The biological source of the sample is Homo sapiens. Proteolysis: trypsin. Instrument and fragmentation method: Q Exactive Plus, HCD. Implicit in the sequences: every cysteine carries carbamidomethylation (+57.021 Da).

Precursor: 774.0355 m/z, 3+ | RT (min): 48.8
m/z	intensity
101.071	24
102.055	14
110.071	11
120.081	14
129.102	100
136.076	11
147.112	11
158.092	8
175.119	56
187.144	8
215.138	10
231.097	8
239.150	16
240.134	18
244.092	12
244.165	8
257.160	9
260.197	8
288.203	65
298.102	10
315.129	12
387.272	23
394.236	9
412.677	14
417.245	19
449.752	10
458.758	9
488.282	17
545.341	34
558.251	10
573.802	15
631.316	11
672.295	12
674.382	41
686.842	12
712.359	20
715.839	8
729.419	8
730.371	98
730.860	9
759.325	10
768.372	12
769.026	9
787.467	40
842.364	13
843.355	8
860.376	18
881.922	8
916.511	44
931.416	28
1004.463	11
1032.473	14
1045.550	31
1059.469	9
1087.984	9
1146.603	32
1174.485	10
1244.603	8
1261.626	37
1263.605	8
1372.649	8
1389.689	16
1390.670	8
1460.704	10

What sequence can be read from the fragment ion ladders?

Since the precursor at m/z 774.0355 has charge 3+, its neutral mass is 2319.085 Da.

y series, C-terminal residue first, counted from water plus a proton (19.018):
y1 175.119: +156.101 = R
y2 288.203: +113.084 = L/I
y3 417.245: +129.042 = E
y4 545.341: +128.096 = K
y5 674.382: +129.041 = E
y6 787.467: +113.085 = L/I
y7 916.511: +129.044 = E
y8 1045.550: +129.039 = E
y9 1146.603: +101.053 = T
y10 1261.626: +115.023 = D
y11 1389.689: +128.063 = Q
From the last y ion to the whole peptide (MH+): 930.40 = a gap of unknown composition

Reading the b ions from the N-terminus, with a proton (1.007) as the start:
b2 257.160: +256.153 = maybe K + Q; order not shown
b? 558.251: +301.091 = maybe D + W; order not shown
b? 672.295: +114.044 = N
b? 759.325: +87.030 = S
b? 860.376: +101.051 = T
b? 931.416: +71.040 = A
b? 1059.469: +128.053 = Q
b? 1174.485: +115.016 = D

That gives <gap 256.153><gap 301.091>NSTAQDTEELEKELR; these steps do not settle the rest. Read L as L or I.

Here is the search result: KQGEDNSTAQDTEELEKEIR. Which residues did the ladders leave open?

- KQ: calculated 256.154, observed 256.153
- GED: calculated 301.091, observed 301.091
Whole peptide: calculated 2319.083 Da, measured 2319.085.

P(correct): 0.99
Fragment ions: 101.071 [imm(Q)], 102.055 [imm(E)], 120.081 [b2-H2O++], 158.092 [y1-NH3], 175.119 [y1], 231.097 [TE internal], 239.150 [b2-H2O], 240.134 [b2-NH3], 244.092 [QD internal], 257.160 [b2], 288.203 [y2], 315.129 [QGE internal], 394.236 [y6++], 417.245 [y3], 449.752 [y7-H2O++], 458.758 [y7++], 545.341 [y4], 558.251 [b5], 573.802 [y9++], 631.316 [y10++], 672.295 [b6], 674.382 [y5], 730.860 [y12++], 759.325 [b7], 787.467 [y6], 842.364 [b8-H2O], 843.355 [b8-NH3], 860.376 [b8], 881.922 [y15++], 916.511 [y7], 931.416 [b9], 1032.473 [y18++], 1045.550 [y8], 1059.469 [b10], 1087.984 [y19-NH3++], 1146.603 [y9], 1174.485 [b11], 1244.603 [y10-NH3], 1261.626 [y10], 1372.649 [y11-NH3], 1389.689 [y11]